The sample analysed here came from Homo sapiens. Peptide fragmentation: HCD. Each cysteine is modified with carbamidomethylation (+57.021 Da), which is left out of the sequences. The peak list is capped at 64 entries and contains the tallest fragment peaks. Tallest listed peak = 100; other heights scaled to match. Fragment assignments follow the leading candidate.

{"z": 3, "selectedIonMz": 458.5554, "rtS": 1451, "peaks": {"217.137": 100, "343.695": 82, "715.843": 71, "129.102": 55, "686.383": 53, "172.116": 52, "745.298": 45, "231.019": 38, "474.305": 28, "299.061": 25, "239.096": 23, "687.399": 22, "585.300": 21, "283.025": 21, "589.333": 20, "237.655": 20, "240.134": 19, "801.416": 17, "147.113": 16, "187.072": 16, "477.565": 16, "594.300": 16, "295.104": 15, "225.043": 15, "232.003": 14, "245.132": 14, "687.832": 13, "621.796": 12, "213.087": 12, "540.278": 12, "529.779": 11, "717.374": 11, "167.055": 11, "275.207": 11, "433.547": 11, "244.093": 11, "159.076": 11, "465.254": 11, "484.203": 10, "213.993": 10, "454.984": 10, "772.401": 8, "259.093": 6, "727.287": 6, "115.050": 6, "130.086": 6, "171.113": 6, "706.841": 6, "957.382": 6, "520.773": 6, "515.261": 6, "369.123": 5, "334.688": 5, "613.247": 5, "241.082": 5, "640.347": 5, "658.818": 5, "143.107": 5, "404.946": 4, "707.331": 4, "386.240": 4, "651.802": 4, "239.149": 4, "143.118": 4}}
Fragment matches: y6 2+ 343.695 | y1-H2O 129.102 | y6 686.383 | y4 474.305 | y10-H2O 2+ 585.300 | y5 589.333 | y4 2+ 237.655 | y7 801.416 | y1 147.113 | b2 187.072 | y10 2+ 594.300 | int PDAQK 540.278 | y9 2+ 529.779 | y2 275.207 | a2 159.076 | y8 2+ 465.254 | y1-NH3 130.086 | y9-H2O 2+ 520.773 | y6-H2O 2+ 334.688 | y11 2+ 658.818 | y3-NH3 386.240
Candidate: GEEEKDPDAQKK
Match probability: 0.99
PTMs: none
Theoretical neutral mass: 1372.6470 Da
Intensity explained: 38%
Backbone bonds with an ion: 10 of 11
Residues the ladder does not order: A9-Q10